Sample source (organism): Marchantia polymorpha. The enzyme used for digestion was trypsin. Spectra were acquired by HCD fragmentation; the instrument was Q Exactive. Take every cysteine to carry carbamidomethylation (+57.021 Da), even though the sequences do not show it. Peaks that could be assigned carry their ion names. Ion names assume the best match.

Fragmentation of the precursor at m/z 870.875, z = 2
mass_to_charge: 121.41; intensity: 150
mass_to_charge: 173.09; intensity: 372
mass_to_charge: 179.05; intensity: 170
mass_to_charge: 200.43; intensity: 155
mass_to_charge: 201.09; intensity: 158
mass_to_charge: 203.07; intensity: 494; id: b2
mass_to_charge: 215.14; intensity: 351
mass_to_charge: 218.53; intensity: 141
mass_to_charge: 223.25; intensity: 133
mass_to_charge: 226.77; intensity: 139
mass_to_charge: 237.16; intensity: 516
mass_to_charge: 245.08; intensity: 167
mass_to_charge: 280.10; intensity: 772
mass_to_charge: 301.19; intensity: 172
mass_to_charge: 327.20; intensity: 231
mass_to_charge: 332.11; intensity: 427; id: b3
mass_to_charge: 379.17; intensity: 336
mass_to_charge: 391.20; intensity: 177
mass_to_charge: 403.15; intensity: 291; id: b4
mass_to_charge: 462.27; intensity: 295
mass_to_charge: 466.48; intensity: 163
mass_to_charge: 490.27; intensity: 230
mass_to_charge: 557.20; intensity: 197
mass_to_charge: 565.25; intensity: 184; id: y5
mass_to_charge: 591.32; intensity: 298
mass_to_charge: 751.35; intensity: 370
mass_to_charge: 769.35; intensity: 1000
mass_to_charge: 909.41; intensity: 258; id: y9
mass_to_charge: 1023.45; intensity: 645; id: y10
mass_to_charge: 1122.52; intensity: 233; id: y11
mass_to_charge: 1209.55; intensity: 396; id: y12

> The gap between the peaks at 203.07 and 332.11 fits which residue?
Measured gap 129.04 versus residue mass 129.04: a match to glutamate (E).

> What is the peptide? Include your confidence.
* SDEAESVNSSGIEDSSK	secure, 99%

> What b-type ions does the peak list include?
b2, b3 and b4.

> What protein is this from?
Uncharacterized protein (AXG93_938s1040, A0A176VRJ9), residues 2749 to 2765 (other genes whose proteins hold it: 1).